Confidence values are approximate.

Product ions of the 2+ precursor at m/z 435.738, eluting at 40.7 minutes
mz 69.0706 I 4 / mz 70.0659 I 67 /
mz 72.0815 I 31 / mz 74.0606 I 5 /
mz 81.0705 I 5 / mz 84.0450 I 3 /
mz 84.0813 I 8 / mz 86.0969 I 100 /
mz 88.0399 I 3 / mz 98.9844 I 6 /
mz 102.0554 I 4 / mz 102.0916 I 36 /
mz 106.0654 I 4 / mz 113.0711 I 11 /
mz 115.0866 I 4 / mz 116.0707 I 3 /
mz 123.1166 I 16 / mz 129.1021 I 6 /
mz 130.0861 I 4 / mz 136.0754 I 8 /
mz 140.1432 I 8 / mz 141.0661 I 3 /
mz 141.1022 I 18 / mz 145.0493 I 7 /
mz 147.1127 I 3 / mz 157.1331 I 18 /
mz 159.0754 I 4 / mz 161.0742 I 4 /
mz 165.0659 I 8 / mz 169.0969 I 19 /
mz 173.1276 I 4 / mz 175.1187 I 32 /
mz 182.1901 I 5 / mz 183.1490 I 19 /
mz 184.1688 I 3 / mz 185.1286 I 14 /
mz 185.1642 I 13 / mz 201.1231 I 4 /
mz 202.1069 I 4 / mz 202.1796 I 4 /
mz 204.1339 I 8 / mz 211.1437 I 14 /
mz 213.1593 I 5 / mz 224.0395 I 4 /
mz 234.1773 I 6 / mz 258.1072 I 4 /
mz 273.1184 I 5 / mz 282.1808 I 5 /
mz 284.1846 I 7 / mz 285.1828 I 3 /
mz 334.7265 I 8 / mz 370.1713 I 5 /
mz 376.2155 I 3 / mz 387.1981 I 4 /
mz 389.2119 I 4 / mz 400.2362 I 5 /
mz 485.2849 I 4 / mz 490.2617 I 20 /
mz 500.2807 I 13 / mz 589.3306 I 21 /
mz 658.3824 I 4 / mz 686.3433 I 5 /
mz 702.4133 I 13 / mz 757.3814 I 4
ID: IAADLPDR (prob. 95%)
Modifications: none | Monoisotopic mass: 869.4607 Da | Matched intensity: 40% | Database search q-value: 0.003 | From protein: Phenylalanine--tRNA ligase beta subunit (pheT, I7G3K9) | Species: Mycolicibacterium smegmatis | Precursor neutral mass: 869.461 Da
What each peak is: 175.1187 (y1), 387.1981 (y3), 500.2807 (y4), 686.3433 (y6), 757.3814 (y7), 185.1286 (b2), 273.1184 (y2-NH3), 370.1713 (y3-NH3), 157.1331 (a2), 258.1072 (int. AAD), 70.0659 (imm. P), 86.0969 (imm. L/I), 88.0399 (imm. D)

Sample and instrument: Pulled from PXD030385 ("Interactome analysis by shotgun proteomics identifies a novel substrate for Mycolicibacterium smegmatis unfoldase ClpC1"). The biological source of the sample is Mycolicibacterium smegmatis MC2 155. Anti-FLAG co-IP, SDS-PAGE, in-gel DTT/iodoacetamide and trypsin digestion, C18 desalting; Ultimate 3000 nano-LC, 150-min gradient, Q Exactive Orbitrap, data-dependent top10 HCD. Recorded for this sample: strain: MC2155; treatment: anti-FLAG co-immunoprecipitation. The protein sample was treated with trypsin for digestion. MS/MS acquired on Q Exactive.